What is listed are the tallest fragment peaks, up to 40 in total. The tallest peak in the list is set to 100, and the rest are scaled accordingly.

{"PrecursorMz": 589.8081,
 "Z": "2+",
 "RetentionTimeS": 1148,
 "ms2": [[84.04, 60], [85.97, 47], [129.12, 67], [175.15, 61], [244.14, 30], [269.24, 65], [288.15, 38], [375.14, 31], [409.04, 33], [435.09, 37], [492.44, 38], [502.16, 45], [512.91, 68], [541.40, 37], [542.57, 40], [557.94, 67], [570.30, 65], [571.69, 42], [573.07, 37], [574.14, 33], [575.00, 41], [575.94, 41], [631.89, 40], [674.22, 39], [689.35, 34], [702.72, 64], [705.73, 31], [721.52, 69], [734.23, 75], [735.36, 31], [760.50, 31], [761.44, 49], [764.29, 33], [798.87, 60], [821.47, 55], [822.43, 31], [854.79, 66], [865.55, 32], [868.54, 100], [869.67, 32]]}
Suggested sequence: VATM(+15.99)ALSSPTGK
Confidence: 90%
Bond coverage: 2 of 11; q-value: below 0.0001; Protein: Uncharacterized protein (TGME49_288290, S8EWP1); Protein positions: 304-315
Identified fragments: y1-H2O (129.12) | imm. L/I (85.97) | y7 (689.35) | y8 (760.50) | a3 (244.14)

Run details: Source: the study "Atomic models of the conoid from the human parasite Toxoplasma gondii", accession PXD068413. Origin (species): Toxoplasma gondii. For digestion, trypsin was used. The measurements were made on Orbitrap Eclipse. Fragments were measured at unit resolution, so match them within 0.5 m/z.